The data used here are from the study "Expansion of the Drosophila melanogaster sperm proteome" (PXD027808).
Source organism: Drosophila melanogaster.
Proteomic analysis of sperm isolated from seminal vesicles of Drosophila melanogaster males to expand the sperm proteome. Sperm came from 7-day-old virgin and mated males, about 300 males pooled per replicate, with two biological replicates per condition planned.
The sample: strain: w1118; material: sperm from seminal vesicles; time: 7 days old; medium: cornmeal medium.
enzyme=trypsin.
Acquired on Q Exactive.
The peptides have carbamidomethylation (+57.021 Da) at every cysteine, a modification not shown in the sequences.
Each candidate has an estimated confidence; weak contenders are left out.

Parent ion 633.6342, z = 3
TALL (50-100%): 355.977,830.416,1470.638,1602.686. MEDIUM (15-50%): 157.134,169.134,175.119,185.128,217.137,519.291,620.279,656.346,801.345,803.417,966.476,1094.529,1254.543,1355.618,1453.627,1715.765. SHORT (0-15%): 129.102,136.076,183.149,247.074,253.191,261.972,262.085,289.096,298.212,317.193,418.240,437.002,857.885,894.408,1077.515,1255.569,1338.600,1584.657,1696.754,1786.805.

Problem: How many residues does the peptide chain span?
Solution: 16 residues in total.

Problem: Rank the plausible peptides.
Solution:
- LAIMDTCQYFHTTAAR [0.99]

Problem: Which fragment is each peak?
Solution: {"Imm-Y": 136.076, "a2": 157.134, "y1": 175.119, "b2": 185.128, "internal MD": 247.074, "internal TC": 262.085, "internal CQ": 289.096, "b3": 298.212, "y3": 317.193, "y4": 418.240, "y5": 519.291, "y6": 656.346, "y13^2": 801.345, "y7": 803.417, "y14^2": 857.885, "y8": 966.476, "y9-17": 1077.515, "y9": 1094.529, "y11-17": 1338.600, "y11": 1355.618, "y12-17": 1453.627, "y12": 1470.638, "y13-17": 1584.657, "y14-18": 1696.754}